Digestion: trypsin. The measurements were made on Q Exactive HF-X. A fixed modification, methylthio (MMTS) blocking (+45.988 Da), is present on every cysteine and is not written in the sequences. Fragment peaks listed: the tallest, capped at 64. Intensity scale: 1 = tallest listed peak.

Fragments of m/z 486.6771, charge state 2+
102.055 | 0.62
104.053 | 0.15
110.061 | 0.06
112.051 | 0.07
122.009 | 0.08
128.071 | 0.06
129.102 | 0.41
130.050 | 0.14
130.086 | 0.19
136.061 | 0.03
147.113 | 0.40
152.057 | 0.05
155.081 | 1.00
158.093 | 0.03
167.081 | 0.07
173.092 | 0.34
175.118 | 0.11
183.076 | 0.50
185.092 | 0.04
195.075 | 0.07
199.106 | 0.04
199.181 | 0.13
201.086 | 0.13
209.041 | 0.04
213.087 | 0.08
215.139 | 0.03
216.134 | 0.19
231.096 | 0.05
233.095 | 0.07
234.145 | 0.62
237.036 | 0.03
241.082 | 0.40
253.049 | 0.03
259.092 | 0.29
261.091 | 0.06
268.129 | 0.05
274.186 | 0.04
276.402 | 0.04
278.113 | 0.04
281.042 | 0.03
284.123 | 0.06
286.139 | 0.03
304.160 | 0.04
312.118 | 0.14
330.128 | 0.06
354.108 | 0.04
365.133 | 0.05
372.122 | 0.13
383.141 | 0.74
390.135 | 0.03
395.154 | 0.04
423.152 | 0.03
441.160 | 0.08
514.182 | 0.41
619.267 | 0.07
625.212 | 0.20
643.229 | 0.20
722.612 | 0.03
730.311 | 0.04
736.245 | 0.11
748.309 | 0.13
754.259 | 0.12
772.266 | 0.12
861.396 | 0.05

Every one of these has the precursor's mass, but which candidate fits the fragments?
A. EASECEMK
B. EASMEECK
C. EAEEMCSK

C: EAEEMCSK.

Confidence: 99%
Peak assignments:
383.141,y3
102.055,a1
234.145,y2
183.076,b2-18
514.182,y4
129.102,y1-18
147.113,y1
241.082,int(EE-18)
173.092,a2
259.092,int(EE)
643.229,y5
625.212,y5-18
216.134,y2-18
130.086,y1-17
104.053,imm. M
312.118,b3-18
372.122,int(EEM-18)
201.086,b2
754.259,y6-18
772.266,y6
441.160,b4-18
233.095,int(EM-28)
261.091,int(EM)
330.128,b3
231.096,int(EE-28)
365.133,y3-18
209.041,int(CS-28)
281.042,int(MC)
253.049,int(MC-28)
390.135,int(EEM)
237.036,int(CS)